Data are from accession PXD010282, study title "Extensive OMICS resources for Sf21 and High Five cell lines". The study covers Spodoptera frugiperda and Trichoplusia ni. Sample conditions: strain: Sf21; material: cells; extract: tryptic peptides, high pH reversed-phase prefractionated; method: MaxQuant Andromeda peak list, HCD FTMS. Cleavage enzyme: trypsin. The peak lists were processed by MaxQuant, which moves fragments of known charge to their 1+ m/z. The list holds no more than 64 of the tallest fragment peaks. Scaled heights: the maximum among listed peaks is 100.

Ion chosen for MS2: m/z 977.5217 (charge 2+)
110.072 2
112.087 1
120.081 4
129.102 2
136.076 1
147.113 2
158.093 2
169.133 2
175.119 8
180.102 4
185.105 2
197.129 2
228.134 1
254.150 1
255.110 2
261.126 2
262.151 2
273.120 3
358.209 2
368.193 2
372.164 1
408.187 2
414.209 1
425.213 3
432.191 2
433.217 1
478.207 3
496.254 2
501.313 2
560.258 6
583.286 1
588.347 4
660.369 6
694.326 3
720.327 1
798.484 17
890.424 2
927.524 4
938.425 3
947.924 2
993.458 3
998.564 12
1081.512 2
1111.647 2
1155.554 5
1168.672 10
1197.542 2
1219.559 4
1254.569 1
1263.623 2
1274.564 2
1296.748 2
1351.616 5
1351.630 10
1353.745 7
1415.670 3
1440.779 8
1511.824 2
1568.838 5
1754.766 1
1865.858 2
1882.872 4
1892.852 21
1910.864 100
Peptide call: SAGGLGASGQGIAEPISGGIVR, probability 0.99
Precursor mass error: +0.5 ppm
Bonds covered: 13 of 21
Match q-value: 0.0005
Residues the ladder does not order: S1-G4, G9-Q10, P15-I16, G18-V21
Peak labels: 798.484 y8 | 998.564 y10 | 1168.672 y12 | 1440.779 y15 | 175.119 y1 | 1353.745 y14 | 1568.838 y17 | 927.524 y9 | 588.347 y6 | 273.120 b4 | 425.213 b6-H2O | 368.193 b5-H2O | 1111.647 y11 | 496.254 b7-H2O | 158.093 y1-NH3 | 255.110 b4-H2O | 501.313 y5 | 1511.824 y16 | 583.286 b8-H2O | 112.087 immonium R-NH3 | 228.134 internal GGL